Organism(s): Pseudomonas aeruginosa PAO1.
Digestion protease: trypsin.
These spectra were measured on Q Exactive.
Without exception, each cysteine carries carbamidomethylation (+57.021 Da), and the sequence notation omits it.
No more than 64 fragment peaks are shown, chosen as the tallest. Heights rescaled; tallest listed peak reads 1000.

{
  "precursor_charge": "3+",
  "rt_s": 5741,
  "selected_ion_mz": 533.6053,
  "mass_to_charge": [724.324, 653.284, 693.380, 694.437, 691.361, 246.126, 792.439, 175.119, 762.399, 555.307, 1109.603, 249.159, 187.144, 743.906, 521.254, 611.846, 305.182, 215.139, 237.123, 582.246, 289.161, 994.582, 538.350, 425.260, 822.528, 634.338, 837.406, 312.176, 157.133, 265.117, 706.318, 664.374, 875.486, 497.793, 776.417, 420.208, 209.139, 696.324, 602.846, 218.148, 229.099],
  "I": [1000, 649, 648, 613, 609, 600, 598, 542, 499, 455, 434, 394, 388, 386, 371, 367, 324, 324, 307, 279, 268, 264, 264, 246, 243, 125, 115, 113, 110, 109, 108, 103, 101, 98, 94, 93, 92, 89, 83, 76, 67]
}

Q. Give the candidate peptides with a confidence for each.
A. HVTDEAALAGLTDSAK
How sure: 99%
Lower-ranked matches: none in contention

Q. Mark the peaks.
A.
| m/z | ion |
|---|---|
| 209.139 | a2+ |
| 218.148 | y2+ |
| 305.182 | y3+ |
| 420.208 | y4+ |
| 521.254 | y5+ |
| 582.246 | b5+ |
| 634.338 | y6+ |
| 653.284 | b6+ |
| 691.361 | y7+ |
| 696.324 | a7+ |
| 706.318 | b7-H2O+ |
| 724.324 | b7+ |
| 762.399 | y8+ |
| 837.406 | b8+ |
| 875.486 | y9+ |
Likely also present: ITYIDGDKGVLLHR/3 at m/z 533.97, with y1+ 175.119, b2+ 215.139, y2+ 312.176, y3+ 425.260, y6+ 694.437, y7+ 822.528, y9+ 994.582, y10+ 1109.603